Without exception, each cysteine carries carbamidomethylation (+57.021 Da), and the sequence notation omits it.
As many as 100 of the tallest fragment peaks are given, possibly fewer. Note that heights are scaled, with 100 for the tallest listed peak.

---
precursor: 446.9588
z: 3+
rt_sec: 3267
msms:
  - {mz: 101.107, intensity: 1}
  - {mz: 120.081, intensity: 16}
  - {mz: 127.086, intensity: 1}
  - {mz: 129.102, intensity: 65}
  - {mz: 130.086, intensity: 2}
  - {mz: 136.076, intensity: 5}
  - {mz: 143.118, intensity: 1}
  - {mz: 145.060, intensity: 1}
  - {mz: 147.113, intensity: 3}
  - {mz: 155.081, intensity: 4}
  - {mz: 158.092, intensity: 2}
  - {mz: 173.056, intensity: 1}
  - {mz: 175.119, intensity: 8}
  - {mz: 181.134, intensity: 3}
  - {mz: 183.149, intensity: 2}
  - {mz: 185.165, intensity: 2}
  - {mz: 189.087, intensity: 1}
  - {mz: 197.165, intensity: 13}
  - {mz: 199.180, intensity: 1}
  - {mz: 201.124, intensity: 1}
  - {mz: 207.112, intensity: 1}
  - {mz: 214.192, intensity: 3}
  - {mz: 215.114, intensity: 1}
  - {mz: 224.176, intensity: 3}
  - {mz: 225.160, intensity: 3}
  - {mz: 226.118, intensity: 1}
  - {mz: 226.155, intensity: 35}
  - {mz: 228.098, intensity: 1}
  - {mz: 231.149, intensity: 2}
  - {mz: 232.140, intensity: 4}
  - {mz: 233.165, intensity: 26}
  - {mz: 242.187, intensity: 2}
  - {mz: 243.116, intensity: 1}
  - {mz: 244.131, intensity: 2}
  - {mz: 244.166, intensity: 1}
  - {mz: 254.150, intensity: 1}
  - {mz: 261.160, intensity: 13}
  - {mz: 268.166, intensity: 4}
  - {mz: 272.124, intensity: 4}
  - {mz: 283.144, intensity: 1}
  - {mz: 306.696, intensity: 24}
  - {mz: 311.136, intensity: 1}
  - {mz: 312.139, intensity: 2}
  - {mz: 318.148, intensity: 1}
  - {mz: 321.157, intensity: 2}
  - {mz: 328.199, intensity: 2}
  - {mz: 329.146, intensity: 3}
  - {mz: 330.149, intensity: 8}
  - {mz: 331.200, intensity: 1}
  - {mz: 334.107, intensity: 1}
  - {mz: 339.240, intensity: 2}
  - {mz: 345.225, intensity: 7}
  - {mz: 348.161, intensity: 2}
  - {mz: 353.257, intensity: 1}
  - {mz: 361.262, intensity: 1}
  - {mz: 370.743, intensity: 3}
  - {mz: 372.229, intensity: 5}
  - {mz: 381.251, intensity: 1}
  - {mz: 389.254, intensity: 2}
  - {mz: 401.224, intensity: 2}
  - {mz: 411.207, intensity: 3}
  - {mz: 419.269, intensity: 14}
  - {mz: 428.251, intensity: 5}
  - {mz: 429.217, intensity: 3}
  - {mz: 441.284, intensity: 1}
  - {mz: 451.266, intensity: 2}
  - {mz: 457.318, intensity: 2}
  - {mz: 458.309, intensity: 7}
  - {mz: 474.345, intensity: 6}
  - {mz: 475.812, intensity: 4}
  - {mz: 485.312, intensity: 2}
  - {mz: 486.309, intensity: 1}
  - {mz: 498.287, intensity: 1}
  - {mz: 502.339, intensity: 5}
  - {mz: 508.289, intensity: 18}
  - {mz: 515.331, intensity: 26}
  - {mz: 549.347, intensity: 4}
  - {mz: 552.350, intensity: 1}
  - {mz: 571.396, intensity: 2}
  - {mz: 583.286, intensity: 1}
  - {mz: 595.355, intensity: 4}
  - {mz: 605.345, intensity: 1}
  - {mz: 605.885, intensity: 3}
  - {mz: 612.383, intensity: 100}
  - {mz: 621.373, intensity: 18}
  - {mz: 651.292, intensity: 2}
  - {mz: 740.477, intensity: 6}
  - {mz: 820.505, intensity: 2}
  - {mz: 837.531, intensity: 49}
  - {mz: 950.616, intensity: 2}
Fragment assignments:
* 175.119 = y1
* 232.140 = y2
* 345.225 = y3
* 458.309 = y4
* 515.331 = y5
* 612.383 = y6
* 306.696 = y6²⁺
* 740.477 = y7
* 370.743 = y7²⁺
* 837.531 = y8
* 419.269 = y8²⁺
* 950.616 = y9
* 475.812 = y9²⁺
* 549.347 = y10²⁺
* 605.885 = y11²⁺
* 242.187 = b2
* 389.254 = b3
* 502.339 = b4
* 441.284 = b8²⁺
* 158.092 = y1-NH3
* 215.114 = y2-NH3
* 328.199 = y3-NH3
* 595.355 = y6-NH3
* 820.505 = y8-NH3
* 224.176 = b2-H2O
* 225.160 = b2-NH3
* 372.229 = b3-NH3
* 485.312 = b4-NH3
* 101.107 = a1
* 214.192 = a2
* 361.262 = a3
* 474.345 = a4
* 127.086 = int PG-CO
* 155.081 = int PG
* 226.155 = int PK
* 233.165 = int IF-CO
* 261.160 = int IF
* 268.166 = int PGI
* 339.240 = int IPK
* 381.251 = int PGII
* 486.309 = int FIPK
* 120.081 = F immonium
Best match: KIFIPKPGIIGR
Probability correct: 0.99
Competing matches: nothing close
Mods: none; Calculated monoisotopic mass: 1337.8547 Da; Mass error: -0.1 ppm; Backbone bonds with an ion: 11 of 11; Protein: Inactive ATP-dependent zinc metalloprotease FTSHI 2 (KIW84_058165, A0A9D5APW6); Neutral mass: 1337.855 Da
Another precursor seems to contribute: DGVIGLYR, 2+, precursor 446.75. Ions: b2 173.056, b3 272.124, y3 451.266, y4 508.289, y5 621.373

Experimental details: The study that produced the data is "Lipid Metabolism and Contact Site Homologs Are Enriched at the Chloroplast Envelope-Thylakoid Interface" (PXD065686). Species sampled: Lathyrus oleraceus. Conditions of this sample: material: chloroplast membrane fraction; extract: sucrose gradient membrane fraction, in-gel tryptic digest. For digestion, trypsin was used. Instrument for these spectra: Orbitrap Eclipse.